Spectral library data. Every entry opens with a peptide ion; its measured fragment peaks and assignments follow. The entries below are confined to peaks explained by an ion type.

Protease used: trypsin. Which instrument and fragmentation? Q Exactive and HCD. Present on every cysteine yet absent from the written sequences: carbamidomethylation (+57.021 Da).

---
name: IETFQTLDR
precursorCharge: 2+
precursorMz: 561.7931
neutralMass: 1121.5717
mzs: [101.071, 102.055, 112.087, 120.080, 158.092, 175.118, 215.138, 221.128, 243.133, 249.121, 273.118, 276.133, 290.144, 326.170, 344.180, 377.180, 403.230, 504.276, 614.321, 615.308, 632.334, 779.400, 880.448, 1009.492]
intensities: [17.81, 12.52, 6.71, 100.00, 12.63, 72.75, 87.21, 26.17, 58.64, 5.89, 6.63, 13.22, 7.61, 9.27, 6.09, 6.76, 18.23, 30.08, 6.80, 17.10, 28.83, 30.13, 65.97, 23.44]
ion: ["imm Q", "imm E", "imm R-NH3", "imm F", "y1-NH3", "y1", "a2", "internal-TF-CO", "b2", "internal-TF", "y2-NH3", "internal-FQ", "y2", "b3-H2O", "b3", "internal-TFQ", "y3", "y4", "y5-H2O", "y5-NH3", "y5", "y6", "y7", "y8"]
Match confidence: almost certain, 99%

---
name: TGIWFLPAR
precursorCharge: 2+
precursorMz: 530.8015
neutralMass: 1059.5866
mzs: [120.080, 131.081, 141.101, 158.092, 159.076, 159.091, 169.096, 175.118, 229.129, 244.166, 246.156, 254.147, 272.160, 300.169, 306.159, 325.198, 326.181, 334.153, 343.208, 386.708, 439.262, 456.291, 458.239, 603.357, 772.410, 789.436, 902.515]
intensities: [6.90, 7.17, 12.32, 3.50, 24.58, 74.27, 9.12, 43.85, 3.56, 6.66, 2.97, 3.76, 10.81, 8.79, 14.26, 4.38, 33.94, 9.30, 44.73, 14.44, 5.35, 44.63, 8.75, 95.61, 3.45, 100.00, 3.11]
ion: ["imm F", "a2", "internal-PA-CO", "y1-NH3", "b2", "imm W", "internal-PA", "y1", "y2-NH3", "a3", "y2", "b3-H2O", "b3", "internal-IW", "internal-WF-CO", "y3-H2O", "y3-NH3", "internal-WF", "y3", "y6-NH3(2+)", "y4-NH3", "y4", "b4", "y5", "y6-NH3", "y6", "y7"]
Match confidence: almost certain, 99%